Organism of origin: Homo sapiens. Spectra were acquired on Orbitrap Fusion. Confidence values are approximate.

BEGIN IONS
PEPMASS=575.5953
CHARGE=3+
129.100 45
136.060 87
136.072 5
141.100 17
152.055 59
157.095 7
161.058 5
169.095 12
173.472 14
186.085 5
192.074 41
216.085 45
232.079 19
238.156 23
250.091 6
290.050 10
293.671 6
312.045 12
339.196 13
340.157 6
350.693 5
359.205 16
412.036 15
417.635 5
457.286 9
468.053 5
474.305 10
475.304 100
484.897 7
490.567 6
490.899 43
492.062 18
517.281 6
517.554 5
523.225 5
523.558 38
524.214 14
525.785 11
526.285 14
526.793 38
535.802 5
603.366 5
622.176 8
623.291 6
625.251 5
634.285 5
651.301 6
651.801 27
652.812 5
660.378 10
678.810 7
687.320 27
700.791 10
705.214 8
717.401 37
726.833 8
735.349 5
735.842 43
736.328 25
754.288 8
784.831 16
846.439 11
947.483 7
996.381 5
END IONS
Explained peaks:
y4	475.30
y4++	238.16
y5 +Q	603.37
y6 +G	660.38
y7 +G	717.40
y7++	359.21
y8 +E	846.44
y9 +T	947.48
y13++	700.79
y15++ +PA	784.83
y15+++	523.56
b2 +GV	157.10
y5-NH3++	293.67
y7-NH3++	350.69
y12-H3PO4++	623.29
y13-H3PO4++	651.80
y14-H3PO4++	687.32
y15-H3PO4++	735.84
a2	129.10
internal PAGN	340.16
internal PAGNS[+79.9663]D	622.18
Possible sequences:
- GVPAGNS[+79.9663]DTEGGQPGR[+10.0083]K[+8.0142], probability 90%
- GVPAGNSDT[+79.9663]EGGQPGR[+10.0083]K[+8.0142], probability 5%
Too few site-determining ions to place the modification firmly.
Molecular formula: C53[13C]12H108N17[15N]6O29P | Monoisotopic mass: 1723.7646 Da | Explained intensity: 41% | Bond coverage: 8 of 16 | Observed mass: 1723.764 Da | Order not fixed by the main ion series: G1-V2, P3-A4, G5-D8, P14-K17